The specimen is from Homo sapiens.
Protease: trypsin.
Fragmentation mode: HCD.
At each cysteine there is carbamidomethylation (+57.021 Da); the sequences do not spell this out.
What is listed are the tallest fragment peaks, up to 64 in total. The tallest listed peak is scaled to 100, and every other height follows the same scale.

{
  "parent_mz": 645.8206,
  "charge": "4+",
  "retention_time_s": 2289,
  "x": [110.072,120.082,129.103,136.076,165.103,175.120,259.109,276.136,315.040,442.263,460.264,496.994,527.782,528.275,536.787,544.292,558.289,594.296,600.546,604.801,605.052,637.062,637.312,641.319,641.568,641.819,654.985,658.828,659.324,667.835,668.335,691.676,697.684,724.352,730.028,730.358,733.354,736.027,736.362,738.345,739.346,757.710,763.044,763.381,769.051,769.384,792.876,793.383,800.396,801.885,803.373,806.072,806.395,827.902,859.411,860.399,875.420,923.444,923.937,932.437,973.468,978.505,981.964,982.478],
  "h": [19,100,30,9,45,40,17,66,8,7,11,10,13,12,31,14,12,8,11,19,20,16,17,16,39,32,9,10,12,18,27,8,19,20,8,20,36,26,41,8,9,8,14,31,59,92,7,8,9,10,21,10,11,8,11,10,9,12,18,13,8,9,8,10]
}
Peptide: FQVDKVNFHMFDVGGQRDERR, very strong, 99%
Mods: none
Molecular formula: C112H170N36O33S
Calculated monoisotopic mass: 2579.2452 Da
Explained intensity: 67%
Order taken from the database: F1-Q2, V13-D18, E19-R20
Fragment assignments: 110.072: imm H, 120.082: imm F, 175.120: y1, 259.109: b2-NH3, 276.136: b2, 460.264: y3, 527.782: y9-H2O++, 528.275: y9-NH3++, 536.787: y9++, 558.289: b9++, 594.296: y10++, 641.319: prec-H2O++++, 641.568: prec-NH3++++, 641.819: prec-NH3++++ iso1, 654.985: y16+++, 658.828: y11-H2O++, 659.324: y11-NH3++, 667.835: y11++, 668.335: y11++ iso1, 697.684: y17+++, 724.352: y12-H2O++, 733.354: y12++, 736.027: y18+++, 736.362: y18+++ iso1, 769.051: y19+++, 769.384: y19+++ iso1, 792.876: y13-H2O++, 793.383: y13-H2O++ iso1, 801.885: y13++, 875.420: y14++, 923.444: y15-H2O++, 932.437: y15++, 973.468: y16-NH3++, 978.505: b8